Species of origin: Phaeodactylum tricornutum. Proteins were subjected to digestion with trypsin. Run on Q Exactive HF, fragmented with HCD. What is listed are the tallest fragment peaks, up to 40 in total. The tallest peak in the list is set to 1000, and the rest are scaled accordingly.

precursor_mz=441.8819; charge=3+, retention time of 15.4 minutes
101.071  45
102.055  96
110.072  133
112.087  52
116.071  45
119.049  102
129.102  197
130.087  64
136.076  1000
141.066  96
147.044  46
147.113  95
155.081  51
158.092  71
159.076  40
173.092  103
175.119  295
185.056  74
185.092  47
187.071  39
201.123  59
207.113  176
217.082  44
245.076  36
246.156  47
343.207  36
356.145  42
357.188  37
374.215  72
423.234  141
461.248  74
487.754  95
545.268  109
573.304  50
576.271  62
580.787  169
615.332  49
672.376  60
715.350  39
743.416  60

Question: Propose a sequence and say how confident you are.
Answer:
1. YADELRDTANR: 99%

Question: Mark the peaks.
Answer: 102.055: imm E | 112.087: imm R-NH3 | 136.076: imm Y | 155.081: int TA-H2O | 158.092: y1-NH3 | 159.076: int AD-CO | 173.092: int TA | 175.119: y1 | 187.071: int AD | 207.113: a2 | 217.082: int DT | 245.076: int DE | 423.234: y7++ | 461.248: y4 | 487.754: y8++ | 545.268: y9++ | 576.271: y5 | 580.787: y10++ | 715.350: y6-NH3